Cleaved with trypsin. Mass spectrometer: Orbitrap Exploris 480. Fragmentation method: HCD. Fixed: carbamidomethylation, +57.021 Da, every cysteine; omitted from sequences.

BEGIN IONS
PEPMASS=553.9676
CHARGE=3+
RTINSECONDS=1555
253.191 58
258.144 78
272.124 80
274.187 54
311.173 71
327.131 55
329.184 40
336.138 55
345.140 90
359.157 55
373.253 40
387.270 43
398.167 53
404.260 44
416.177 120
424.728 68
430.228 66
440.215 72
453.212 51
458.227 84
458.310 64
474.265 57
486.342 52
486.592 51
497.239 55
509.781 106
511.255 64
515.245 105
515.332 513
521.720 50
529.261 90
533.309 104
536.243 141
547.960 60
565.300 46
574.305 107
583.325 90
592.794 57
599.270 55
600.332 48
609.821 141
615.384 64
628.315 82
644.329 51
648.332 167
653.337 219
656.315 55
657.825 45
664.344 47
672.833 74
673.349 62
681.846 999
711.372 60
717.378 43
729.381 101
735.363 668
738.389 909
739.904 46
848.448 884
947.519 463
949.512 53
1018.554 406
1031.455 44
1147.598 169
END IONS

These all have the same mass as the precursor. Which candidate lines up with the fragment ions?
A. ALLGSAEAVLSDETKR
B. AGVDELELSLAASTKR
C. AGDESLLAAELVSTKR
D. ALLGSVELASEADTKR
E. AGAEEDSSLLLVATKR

A
Count the b and y ions that match: 16 for A, 1 for B, 1 for C, 5 for D and 1 for E.

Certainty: 0.99
Labelled peaks: {"404.26": "y3", "533.31": "y4", "648.33": "y5", "735.36": "y6", "848.45": "y7", "424.73": "y7^2+", "947.52": "y8", "474.27": "y8^2+", "1018.55": "y9", "509.78": "y9^2+", "1147.60": "y10", "574.31": "y10^2+", "609.82": "y11^2+", "653.34": "y12^2+", "681.85": "y13^2+", "738.39": "y14^2+", "565.30": "y10-H2O^2+", "644.33": "y12-H2O^2+", "729.38": "y14-H2O^2+", "547.96": "p-H2O^3+", "258.14": "internal LGS", "272.12": "internal AEA", "329.18": "internal LGSA", "345.14": "internal GSAE", "359.16": "internal SAEA"}
Likely also present: LLDQGM[Oxidation]AGDNIGALVR (3+, m/z 553.62): y2 274.19, y3 387.27, y4 458.31, y5 515.33, b10 1031.46